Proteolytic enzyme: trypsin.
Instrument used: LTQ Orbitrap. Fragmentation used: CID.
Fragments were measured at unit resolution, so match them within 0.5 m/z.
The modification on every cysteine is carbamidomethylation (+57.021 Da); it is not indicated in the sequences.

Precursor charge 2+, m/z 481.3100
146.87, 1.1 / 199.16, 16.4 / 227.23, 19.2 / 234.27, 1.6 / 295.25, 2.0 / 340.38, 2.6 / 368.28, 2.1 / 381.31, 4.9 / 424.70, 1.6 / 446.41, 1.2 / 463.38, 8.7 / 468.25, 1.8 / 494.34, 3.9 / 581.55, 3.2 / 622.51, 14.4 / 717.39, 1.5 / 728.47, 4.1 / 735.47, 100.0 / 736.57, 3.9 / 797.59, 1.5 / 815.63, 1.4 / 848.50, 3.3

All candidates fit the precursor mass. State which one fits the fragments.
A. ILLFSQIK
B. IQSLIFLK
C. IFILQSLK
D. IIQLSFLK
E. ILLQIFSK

E
Count the b and y ions that match: 9 for A, 4 for B, 4 for C, 9 for D and 15 for E.

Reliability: very strong
Annotated peaks:
199.16 a2
227.23 b2
234.27 y2
340.38 b3
368.28 y6++
381.31 y3
494.34 y4
581.55 b5
622.51 y5
728.47 b6
735.47 y6
736.57 y6 iso1
797.59 b7-H2O
815.63 b7
848.50 y7